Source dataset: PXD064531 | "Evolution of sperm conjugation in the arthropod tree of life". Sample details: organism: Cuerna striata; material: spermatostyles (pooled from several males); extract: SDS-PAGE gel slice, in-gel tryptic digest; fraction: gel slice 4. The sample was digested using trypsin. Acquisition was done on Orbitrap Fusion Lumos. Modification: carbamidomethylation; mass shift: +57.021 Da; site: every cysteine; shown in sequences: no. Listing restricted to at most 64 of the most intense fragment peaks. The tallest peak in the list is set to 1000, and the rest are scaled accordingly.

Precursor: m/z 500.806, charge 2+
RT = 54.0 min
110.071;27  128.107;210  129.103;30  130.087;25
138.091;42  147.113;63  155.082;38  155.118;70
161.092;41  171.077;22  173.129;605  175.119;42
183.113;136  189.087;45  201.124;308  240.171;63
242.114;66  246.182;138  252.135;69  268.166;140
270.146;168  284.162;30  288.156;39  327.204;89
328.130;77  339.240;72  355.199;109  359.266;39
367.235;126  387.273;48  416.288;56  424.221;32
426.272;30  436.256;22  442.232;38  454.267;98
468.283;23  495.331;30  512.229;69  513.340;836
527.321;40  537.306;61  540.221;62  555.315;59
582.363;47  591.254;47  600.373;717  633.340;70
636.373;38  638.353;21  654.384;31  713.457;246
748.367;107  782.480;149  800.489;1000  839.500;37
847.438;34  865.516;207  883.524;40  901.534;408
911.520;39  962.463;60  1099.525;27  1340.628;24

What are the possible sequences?
VTSISPGIVK, 99%

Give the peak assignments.
y1-H2O+ at 129.103; y1-NH3+ at 130.087; y1+ at 147.113; PG internal at 155.082; TS-CO internal at 161.092; TS-H2O internal at 171.077; a2+ at 173.129; b2-H2O+ at 183.113; TS internal at 189.087; b2+ at 201.124; SPG internal at 242.114; y2+ at 246.182; PGI internal at 268.166; b3-H2O+ at 270.146; b3+ at 288.156; ISPG internal at 355.199; y3+ at 359.266; PGIV internal at 367.235; y4+ at 416.288; y5+ at 513.340; y6-H2O+ at 582.363; y6+ at 600.373; y7+ at 713.457; y8-H2O+ at 782.480; y8+ at 800.489; y9-H2O+ at 883.524; y9+ at 901.534